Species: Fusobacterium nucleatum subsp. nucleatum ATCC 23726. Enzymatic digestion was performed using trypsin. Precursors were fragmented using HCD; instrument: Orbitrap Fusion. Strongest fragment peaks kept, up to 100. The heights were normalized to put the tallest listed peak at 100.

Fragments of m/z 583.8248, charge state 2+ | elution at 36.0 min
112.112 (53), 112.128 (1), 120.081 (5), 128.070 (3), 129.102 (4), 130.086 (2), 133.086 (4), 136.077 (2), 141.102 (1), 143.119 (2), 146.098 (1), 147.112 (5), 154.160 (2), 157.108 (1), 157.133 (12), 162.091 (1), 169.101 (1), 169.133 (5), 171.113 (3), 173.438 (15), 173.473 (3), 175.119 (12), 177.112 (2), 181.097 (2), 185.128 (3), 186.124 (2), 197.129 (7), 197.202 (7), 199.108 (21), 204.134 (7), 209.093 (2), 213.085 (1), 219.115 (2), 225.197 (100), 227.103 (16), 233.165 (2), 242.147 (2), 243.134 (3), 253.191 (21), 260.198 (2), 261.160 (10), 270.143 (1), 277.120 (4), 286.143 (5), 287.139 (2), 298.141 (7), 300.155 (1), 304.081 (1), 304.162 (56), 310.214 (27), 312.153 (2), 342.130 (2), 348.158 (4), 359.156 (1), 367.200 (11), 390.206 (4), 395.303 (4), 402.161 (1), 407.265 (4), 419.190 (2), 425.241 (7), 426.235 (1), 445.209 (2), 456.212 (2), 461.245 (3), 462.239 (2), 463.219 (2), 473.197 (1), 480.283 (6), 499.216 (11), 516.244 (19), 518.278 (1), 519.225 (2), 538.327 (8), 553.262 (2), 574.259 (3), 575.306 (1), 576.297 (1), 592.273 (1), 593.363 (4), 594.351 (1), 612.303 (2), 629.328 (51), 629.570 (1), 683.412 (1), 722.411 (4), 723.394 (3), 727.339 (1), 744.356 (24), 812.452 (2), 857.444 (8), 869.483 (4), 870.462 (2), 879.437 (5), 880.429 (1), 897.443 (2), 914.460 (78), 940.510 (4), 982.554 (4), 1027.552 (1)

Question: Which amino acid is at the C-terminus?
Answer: Residue: arginine (R).

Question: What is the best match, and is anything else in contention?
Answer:
1. (+26)-LLGLDLPDER | highly likely

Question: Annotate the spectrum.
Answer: 225.197 = a(2) | 914.460 = y(8) | 304.162 = y(2) | 112.112 = a(1) | 629.328 = y(5) | 310.214 = b(3) | 744.356 = y(6) | 253.191 = b(2) | 516.244 = y(4) | 175.119 = y(1) | 499.216 = y(4)-NH3 | 538.327 = b(5) | 857.444 = y(7) | 286.143 = int GLD | 171.113 = int LG | 897.443 = y(8)-NH3 | 342.130 = int PDE | 143.119 = int LG-CO | 287.139 = y(2)-NH3 | 419.190 = y(3) | 612.303 = y(5)-NH3 | 402.161 = y(3)-NH3 | 1027.552 = y(9) | 157.108 = y(1)-H2O

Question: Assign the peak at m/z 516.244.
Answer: That's y(4) at m/z 516.244, in other words the last 4 residues (PDER), charge 1+.

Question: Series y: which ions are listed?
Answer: y1, y2, y3, y4, y5, y6, y7, y8 and y9.